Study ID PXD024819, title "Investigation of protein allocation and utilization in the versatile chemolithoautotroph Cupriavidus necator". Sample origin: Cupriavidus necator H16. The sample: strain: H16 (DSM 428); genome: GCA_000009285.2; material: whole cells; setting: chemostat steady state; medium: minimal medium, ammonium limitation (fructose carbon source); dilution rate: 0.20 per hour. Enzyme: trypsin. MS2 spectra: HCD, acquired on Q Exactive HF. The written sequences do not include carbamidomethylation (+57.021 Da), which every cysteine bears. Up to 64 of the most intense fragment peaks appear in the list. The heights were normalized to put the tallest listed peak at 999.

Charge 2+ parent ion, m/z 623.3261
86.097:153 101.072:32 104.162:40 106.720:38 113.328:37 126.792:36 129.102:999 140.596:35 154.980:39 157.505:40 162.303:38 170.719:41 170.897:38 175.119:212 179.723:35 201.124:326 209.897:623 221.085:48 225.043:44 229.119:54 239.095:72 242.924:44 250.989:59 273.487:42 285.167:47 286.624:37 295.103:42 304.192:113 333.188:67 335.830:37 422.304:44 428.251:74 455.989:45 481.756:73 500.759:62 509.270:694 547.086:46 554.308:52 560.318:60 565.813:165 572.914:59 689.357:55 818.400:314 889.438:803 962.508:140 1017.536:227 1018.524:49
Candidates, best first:
1) DIKAEENITGR, almost certain
Formula: C51H88N16O20
Calculated mass: 1244.6361 Da
Cleavages seen: 8 of 10
Organism: Cupriavidus necator
Residues whose order the peaks leave open: N7-I8, T9-G10
Explained peaks:
y8: 889.438
y9++: 509.270
a2: 201.124
y7: 818.400
y9: 1017.536
y1: 175.119
y10++: 565.813
Imm-L/I: 86.097
b4: 428.251
y3: 333.188
y9-NH3++: 500.759
y5: 560.318
y6: 689.357
b2: 229.119